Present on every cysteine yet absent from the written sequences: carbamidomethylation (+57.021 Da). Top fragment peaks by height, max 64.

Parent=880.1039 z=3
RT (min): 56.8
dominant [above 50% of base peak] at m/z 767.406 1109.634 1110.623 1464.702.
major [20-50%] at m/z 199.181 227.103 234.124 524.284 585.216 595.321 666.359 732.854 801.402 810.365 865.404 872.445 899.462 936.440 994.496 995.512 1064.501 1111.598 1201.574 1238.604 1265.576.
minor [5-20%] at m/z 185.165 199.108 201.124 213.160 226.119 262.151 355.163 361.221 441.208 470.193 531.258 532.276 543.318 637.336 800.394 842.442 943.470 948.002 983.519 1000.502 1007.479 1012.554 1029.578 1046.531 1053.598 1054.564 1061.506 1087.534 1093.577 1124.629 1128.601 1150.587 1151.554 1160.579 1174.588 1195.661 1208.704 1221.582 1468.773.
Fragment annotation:
| m/z | ion |
|---|---|
| 262.151 | y2 |
| 361.221 | y3 |
| 524.284 | y4 |
| 595.321 | y5 |
| 666.359 | y6 |
| 767.406 | y7 |
| 995.512 | y9 |
| 1238.604 | y11 |
| 1464.702 | y13 |
| 732.854 | y13^2 |
| 1046.531 | b10 |
| 1174.588 | b11 |
| 1221.582 | y11-NH3 |
| 842.442 | b9-H2O |
| 199.181 | a2 |
| 355.163 | internal-QPE |
| 470.193 | internal-PEQD |
| 585.216 | internal-PEQDD |
Possible peptides:
* LIGATAEGFWQPEQDDLTAAYVSR	0.90
PTMs: none
Share of listed intensity explained: 33%
From protein: Aminopeptidase N (FRAAL1606, Q0RQB5)
Position in protein: 774-797
Measured neutral mass: 2637.290 Da
Stretches of unproven order: L1-W10, P12-E13, Q14-D15, D16-L17, S23-R24

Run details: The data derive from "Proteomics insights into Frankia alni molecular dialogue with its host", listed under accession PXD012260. The biological source of the sample is Frankia alni ACN14a. Experimental condition: strain: ACN14a. Enzymatic digestion was performed using trypsin. Instrument for these spectra: Q Exactive.